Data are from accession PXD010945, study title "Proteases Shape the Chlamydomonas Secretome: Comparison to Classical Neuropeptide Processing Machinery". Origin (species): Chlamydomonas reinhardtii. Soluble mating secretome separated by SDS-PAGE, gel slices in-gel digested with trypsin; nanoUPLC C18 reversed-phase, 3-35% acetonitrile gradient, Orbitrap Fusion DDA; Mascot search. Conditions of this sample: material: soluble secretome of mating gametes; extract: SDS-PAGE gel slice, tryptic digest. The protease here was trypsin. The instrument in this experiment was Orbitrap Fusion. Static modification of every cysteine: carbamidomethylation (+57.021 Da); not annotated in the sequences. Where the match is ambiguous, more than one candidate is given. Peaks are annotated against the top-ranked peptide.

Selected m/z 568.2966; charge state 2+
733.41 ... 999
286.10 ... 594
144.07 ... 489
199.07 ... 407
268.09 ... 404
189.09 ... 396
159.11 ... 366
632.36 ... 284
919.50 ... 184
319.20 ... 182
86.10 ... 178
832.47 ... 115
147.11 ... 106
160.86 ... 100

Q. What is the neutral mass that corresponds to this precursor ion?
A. 1134.579 Da, calculated as (m/z − 1.00728) × 2.

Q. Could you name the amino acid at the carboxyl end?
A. Lysine (K)

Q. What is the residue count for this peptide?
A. It has 11 residues.

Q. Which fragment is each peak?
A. [(147.11, "y1 +K"), (319.20, "y3 +TA"), (632.36, "y6 +AEL"), (733.41, "y7 +T"), (832.47, "y8 +V"), (919.50, "y9 +S"), (199.07, "b2-H2O"), (286.10, "b3-H2O"), (189.09, "a2"), (86.10, "imm(L/I)")]

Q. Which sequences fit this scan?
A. DTSVTAELTAK
Estimated confidence: 99%
Alternatives: none in contention

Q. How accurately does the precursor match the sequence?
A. Referenced to the computed m/z of 568.2957, the error is +1.6 ppm.

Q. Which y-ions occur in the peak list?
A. y1, y3, y6, y7, y8 and y9.

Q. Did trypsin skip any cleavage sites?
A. Missed cleavages: none.

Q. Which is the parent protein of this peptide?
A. Uncharacterized protein (CHLRE_12g502300v5, A8IJE5), residues 47 to 57.